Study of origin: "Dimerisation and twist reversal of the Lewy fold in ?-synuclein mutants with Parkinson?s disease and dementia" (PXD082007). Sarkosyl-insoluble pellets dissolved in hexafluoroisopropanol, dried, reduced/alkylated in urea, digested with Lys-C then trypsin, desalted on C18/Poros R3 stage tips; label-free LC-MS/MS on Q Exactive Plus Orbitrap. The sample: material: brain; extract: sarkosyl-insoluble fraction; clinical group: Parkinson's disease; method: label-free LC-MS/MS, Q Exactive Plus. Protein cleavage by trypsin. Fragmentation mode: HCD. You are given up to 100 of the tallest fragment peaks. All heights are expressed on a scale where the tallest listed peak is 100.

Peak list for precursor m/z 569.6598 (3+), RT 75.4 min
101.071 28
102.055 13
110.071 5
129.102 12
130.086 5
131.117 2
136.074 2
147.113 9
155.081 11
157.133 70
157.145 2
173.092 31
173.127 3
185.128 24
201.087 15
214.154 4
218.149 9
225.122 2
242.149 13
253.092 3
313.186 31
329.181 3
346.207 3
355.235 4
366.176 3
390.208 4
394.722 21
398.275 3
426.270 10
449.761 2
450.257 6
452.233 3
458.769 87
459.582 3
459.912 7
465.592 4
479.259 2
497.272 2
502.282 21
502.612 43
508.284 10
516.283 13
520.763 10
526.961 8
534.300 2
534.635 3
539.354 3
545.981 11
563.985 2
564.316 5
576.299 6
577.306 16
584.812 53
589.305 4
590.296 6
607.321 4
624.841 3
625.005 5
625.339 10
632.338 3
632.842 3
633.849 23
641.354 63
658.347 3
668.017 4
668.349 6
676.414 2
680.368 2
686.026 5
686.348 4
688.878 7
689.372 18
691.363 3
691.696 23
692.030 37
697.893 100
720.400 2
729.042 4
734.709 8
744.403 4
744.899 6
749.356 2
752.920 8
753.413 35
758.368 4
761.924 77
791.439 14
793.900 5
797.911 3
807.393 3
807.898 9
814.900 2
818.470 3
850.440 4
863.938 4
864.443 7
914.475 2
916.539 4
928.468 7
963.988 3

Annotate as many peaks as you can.
  147.11 y1
  916.54 y7
  458.77 y7²⁺
  516.28 y8²⁺
  584.81 y9²⁺
  641.35 y10²⁺
  697.89 y11²⁺
  761.92 y12²⁺
  508.28 y12³⁺
  818.47 y13²⁺
  545.98 y13³⁺
  185.13 b2
  313.19 b3
  426.27 b4
  539.35 b5
  676.41 b6
  791.44 b7
  129.10 y1-H2O
  130.09 y1-NH3
  449.76 y7-H2O²⁺
  450.26 y7-NH3²⁺
  576.30 y9-NH3²⁺
  632.84 y10-NH3²⁺
  752.92 y12-H2O²⁺
  753.41 y12-NH3²⁺
  157.13 a2
  398.28 a4
  563.99 p-NH3³⁺
  214.15 int. LQ-CO
  242.15 int. LQ
  253.09 int. HD
  355.24 int. LQL
  366.18 int. LHD
  479.26 int. LLHD
  101.07 imm Q
  102.06 imm E
  110.07 imm H
  564.32 p-NH3³⁺ M+1

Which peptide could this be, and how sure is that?
ALQLLHDIREQSRK
Match probability: 0.99
Lower-ranked matches: none